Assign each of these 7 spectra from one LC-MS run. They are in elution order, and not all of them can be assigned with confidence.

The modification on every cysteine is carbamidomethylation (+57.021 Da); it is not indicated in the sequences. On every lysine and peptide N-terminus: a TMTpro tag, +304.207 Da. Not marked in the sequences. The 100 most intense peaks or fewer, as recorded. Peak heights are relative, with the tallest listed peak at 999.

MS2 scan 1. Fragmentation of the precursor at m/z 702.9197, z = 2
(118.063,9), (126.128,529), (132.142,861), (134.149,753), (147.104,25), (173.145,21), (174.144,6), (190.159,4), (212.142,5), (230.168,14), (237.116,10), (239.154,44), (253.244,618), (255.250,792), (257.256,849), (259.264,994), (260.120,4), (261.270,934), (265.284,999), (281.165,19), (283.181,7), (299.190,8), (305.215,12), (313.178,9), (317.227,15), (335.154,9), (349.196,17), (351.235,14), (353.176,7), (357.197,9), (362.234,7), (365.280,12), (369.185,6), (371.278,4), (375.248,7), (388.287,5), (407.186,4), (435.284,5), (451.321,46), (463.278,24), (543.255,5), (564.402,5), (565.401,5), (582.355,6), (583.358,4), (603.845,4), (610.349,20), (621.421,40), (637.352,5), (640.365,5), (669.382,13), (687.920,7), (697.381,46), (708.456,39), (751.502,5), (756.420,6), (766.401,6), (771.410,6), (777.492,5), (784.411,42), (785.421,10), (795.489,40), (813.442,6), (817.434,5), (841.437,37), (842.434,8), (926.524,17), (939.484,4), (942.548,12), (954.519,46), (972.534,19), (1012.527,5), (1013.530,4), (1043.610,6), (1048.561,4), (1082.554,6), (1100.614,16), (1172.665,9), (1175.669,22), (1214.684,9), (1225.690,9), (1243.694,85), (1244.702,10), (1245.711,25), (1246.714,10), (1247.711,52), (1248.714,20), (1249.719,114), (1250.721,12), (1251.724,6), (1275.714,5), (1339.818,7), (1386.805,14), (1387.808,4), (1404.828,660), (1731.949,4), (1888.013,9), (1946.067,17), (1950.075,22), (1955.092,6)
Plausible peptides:
1. GTFSSGLK, 90%
Formula: C51[13C]14H107N11[15N]4O18
Error: -1.5 ppm
Labelled peaks: 126.128 [tag reporter], 132.142 [tag reporter], 134.149 [tag reporter], 305.215 [tag ion], 362.234 [b1], 435.284 [a2], 451.321 [y1], 463.278 [b2], 564.402 [y2], 582.355 [a3], 583.358 [a3 M+1], 610.349 [b3], 621.421 [y3], 669.382 [a4], 697.381 [b4], 708.456 [y4], 756.420 [a5], 766.401 [b5-H2O], 784.411 [b5], 785.421 [b5 M+1], 795.489 [y5], 813.442 [a6], 841.437 [b6], 842.434 [b6 M+1], 926.524 [a7], 942.548 [y6], 954.519 [b7], 1043.610 [y7], 1404.828 [precursor]

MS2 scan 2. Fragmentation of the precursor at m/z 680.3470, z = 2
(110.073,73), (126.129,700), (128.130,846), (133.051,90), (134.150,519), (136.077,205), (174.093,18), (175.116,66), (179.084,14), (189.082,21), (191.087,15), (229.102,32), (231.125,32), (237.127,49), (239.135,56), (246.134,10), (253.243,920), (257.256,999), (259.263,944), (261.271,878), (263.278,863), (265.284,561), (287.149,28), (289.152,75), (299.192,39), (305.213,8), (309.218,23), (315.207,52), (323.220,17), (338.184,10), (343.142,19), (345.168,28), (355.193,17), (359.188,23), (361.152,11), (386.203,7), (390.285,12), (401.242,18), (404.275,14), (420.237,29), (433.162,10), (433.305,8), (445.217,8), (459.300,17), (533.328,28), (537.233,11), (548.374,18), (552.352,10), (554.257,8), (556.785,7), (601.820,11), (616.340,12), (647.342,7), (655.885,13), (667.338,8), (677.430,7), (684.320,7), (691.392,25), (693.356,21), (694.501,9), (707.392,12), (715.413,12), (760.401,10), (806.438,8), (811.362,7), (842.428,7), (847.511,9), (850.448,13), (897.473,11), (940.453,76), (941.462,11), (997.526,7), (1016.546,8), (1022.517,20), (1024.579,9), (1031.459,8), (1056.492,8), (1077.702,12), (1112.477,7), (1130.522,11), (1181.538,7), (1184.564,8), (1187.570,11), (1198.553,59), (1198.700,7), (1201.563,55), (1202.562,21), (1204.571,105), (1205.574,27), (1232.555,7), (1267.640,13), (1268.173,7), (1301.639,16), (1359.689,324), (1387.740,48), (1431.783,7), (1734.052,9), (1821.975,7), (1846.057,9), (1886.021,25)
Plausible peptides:
1. DICLSEYR, 90%
Formula: C52[13C]7H95N13[15N]2O19S
Error: -2.2 ppm
Labelled peaks: 126.129 [tag reporter], 128.130 [tag reporter], 134.150 [tag reporter], 136.077 [Y immonium], 175.116 [y1], 305.213 [tag ion], 338.184 [y2], 420.237 [b1], 533.328 [b2], 537.233 [y4-NH3], 554.257 [y4], 667.338 [y5], 693.356 [b3], 806.438 [b4], 940.453 [y7], 941.462 [y7 M+1], 1022.517 [b6], 1359.689 [precursor]

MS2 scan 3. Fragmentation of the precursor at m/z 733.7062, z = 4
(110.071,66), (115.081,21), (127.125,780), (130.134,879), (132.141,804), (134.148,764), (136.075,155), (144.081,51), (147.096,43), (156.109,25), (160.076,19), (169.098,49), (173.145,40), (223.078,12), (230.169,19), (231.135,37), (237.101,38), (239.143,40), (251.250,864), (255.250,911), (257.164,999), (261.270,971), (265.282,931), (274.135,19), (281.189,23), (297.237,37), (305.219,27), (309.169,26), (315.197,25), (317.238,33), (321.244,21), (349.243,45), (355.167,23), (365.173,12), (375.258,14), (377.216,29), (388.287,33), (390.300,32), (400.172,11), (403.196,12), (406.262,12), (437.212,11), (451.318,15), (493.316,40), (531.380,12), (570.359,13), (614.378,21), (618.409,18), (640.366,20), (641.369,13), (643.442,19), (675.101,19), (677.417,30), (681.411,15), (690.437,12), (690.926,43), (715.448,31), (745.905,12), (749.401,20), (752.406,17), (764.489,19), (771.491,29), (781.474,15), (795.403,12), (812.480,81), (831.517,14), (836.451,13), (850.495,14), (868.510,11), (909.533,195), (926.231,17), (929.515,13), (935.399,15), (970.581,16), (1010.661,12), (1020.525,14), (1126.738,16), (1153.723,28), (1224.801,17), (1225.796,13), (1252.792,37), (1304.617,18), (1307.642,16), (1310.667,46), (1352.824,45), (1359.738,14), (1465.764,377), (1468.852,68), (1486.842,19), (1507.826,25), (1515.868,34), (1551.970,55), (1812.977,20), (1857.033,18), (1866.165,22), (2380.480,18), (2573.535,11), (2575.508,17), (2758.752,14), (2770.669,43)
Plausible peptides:
1. TFKPAVQPLKPPTYK, 90%
Formula: C115[13C]28H231N23[15N]8O32
Error: -5.0 ppm
Labelled peaks: 127.125 [tag reporter], 130.134 [tag reporter], 132.141 [tag reporter], 134.148 [tag reporter], 136.075 [Y immonium], 406.262 [b1], 451.318 [y1], 493.316 [b3^2+], 614.378 [y2], 675.101 [b10^3+], 690.926 [b7^2+], 812.480 [y4], 831.517 [y9-H2O^2+], 909.533 [y5], 1153.723 [b5], 1252.792 [b6], 1551.970 [y8]

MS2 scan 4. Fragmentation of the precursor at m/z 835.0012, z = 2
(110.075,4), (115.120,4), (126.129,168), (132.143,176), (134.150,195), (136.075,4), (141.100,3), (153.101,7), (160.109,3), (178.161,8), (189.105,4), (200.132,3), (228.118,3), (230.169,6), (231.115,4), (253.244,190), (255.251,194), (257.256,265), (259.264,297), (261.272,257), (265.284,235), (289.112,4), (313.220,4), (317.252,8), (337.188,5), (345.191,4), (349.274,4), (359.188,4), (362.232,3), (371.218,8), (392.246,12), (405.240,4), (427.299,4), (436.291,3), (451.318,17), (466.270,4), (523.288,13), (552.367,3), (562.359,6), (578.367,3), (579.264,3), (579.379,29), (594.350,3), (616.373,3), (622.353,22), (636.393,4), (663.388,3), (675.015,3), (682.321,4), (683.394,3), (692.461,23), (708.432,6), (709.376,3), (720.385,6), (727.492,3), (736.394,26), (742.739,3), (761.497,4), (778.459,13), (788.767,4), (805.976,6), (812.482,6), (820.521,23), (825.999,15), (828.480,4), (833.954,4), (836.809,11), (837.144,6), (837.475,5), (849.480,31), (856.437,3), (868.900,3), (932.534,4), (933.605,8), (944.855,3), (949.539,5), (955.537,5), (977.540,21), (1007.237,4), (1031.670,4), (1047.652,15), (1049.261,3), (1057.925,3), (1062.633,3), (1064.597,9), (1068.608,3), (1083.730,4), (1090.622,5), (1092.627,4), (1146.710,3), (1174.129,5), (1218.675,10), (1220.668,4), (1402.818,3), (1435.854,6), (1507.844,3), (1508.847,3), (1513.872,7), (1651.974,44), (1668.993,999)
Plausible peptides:
1. SMVNLQIQK, 90%
Formula: C61[13C]14H131N15[15N]4O20S
Error: -0.7 ppm
Labelled peaks: 126.129 [tag reporter], 132.143 [tag reporter], 134.150 [tag reporter], 392.246 [b1], 451.318 [y1], 523.288 [b2], 562.359 [y2-NH3], 579.379 [y2], 622.353 [b3], 692.461 [y3], 736.394 [b4], 820.521 [y4], 825.999 [precursor-H2O^2+], 849.480 [b5], 933.605 [y5], 949.539 [a6], 977.540 [b6], 1047.652 [y6], 1062.633 [a7], 1090.622 [b7], 1146.710 [y7], 1218.675 [b8], 1668.993 [precursor]

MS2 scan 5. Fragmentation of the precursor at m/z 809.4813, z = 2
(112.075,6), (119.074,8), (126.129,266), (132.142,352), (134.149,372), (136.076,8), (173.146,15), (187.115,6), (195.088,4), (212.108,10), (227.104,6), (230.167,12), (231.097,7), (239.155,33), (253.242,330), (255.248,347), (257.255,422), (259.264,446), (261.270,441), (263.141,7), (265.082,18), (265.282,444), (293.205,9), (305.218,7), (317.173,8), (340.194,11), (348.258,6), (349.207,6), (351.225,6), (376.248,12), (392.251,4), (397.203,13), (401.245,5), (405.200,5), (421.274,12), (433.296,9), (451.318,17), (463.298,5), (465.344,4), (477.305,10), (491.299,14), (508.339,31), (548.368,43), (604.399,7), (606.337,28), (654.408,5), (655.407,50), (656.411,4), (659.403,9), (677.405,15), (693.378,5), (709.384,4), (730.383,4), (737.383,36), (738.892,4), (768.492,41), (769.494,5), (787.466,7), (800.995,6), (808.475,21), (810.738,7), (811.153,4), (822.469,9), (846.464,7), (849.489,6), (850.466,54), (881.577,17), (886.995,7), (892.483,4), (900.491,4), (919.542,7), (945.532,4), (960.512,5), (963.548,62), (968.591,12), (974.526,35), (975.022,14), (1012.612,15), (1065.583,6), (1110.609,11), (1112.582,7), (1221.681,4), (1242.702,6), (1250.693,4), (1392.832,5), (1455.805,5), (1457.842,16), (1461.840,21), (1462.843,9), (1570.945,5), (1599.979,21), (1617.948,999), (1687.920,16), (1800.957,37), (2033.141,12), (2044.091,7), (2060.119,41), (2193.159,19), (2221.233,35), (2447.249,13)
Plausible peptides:
1. ATEMLLFGK, 90%
Formula: C62[13C]14H126N12[15N]4O19S
Error: +1.5 ppm
Labelled peaks: 126.129 [tag reporter], 132.142 [tag reporter], 134.149 [tag reporter], 348.258 [a1], 376.248 [b1], 451.318 [y1], 477.305 [b2], 508.339 [y2], 606.337 [b3], 655.407 [y3], 656.411 [y3 M+1], 709.384 [a4], 737.383 [b4], 768.492 [y4], 769.494 [y4 M+1], 822.469 [a5], 850.466 [b5], 881.577 [y5], 945.532 [b6-H2O], 963.548 [b6], 1012.612 [y6], 1110.609 [b7], 1242.702 [y8], 1617.948 [precursor]

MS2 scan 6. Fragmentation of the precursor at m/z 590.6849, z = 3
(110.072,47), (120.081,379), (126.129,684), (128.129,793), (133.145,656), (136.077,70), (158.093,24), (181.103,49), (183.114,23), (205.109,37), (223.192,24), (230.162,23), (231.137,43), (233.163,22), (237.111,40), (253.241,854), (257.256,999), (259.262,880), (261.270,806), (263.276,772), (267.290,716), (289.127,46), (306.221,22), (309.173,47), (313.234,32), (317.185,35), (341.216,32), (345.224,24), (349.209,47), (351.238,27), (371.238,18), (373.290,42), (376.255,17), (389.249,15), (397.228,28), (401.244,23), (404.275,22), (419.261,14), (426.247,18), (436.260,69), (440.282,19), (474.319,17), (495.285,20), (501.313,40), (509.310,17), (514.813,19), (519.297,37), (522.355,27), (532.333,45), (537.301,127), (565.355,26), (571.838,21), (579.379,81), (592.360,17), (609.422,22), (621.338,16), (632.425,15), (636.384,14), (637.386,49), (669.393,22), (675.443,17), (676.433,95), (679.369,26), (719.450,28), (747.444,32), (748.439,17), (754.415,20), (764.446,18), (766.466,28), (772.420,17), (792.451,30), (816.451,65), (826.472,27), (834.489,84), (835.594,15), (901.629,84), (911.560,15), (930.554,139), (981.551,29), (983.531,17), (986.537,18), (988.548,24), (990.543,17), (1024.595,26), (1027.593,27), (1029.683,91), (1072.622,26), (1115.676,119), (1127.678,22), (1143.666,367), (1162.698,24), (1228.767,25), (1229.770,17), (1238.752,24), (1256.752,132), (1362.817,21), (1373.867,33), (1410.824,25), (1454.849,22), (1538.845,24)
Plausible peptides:
1. MTPLSFIPGAK, 90%
Formula: C70[13C]14H138N14[15N]4O20S
Error: -4.4 ppm
Labelled peaks: 120.081 [F immonium], 126.129 [tag reporter], 128.129 [tag reporter], 133.145 [tag reporter], 436.260 [b1], 509.310 [a2], 519.297 [b2-H2O], 522.355 [y2], 537.301 [b2], 579.379 [y3], 676.433 [y4], 719.450 [a4], 747.444 [b4], 816.451 [b5-H2O], 834.489 [b5], 981.551 [b6]

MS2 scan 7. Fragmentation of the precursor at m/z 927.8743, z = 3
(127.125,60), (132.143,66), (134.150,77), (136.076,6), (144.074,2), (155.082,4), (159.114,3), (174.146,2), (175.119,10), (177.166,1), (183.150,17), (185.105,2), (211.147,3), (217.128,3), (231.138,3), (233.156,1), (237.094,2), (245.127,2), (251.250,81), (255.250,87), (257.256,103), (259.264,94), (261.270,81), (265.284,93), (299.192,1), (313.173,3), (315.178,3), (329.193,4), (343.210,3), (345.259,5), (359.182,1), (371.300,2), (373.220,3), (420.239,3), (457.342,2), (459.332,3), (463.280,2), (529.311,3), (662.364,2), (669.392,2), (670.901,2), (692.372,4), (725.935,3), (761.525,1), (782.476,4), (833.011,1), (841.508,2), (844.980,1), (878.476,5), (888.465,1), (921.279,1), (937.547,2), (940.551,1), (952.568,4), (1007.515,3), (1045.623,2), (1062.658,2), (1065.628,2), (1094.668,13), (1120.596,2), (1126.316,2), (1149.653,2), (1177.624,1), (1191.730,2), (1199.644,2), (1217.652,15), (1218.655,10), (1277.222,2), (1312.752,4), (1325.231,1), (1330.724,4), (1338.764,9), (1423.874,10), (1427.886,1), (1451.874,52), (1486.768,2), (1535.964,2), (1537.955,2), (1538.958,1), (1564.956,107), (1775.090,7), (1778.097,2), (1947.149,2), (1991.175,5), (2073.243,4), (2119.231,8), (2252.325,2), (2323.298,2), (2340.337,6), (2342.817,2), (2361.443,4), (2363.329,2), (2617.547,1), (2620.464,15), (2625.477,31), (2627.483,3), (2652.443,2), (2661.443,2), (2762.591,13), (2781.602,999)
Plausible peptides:
1. DLEKPFLLPIESVYSIPGR, 60%
Labelled peaks: 127.125 [tag reporter], 132.143 [tag reporter], 134.150 [tag reporter], 136.076 [Y immonium], 175.119 [y1], 329.193 [y3], 420.239 [b1], 529.311 [y5], 662.364 [b3], 692.372 [y6], 878.476 [y8], 952.568 [b11^2+], 1007.515 [y9], 1045.623 [b13^2+], 1094.668 [b4], 1120.596 [y10], 1191.730 [b5], 1199.644 [y11-H2O], 1217.652 [y11], 1218.655 [y11 M+1], 1330.724 [y12], 1423.874 [a7], 1451.874 [b7], 1564.956 [b8], 1775.090 [b10], 1991.175 [b12], 2323.298 [b15-NH3], 2340.337 [b15], 2781.602 [precursor]

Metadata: The sample comes from Cricetulus griseus. Experimental condition: run type: fraction series; strain: CHO-K1 GS; material: cells; extract: tryptic peptides, high pH reversed-phase fraction; fraction: fraction 4. Protease used: trypsin. Spectra from timsTOF Pro.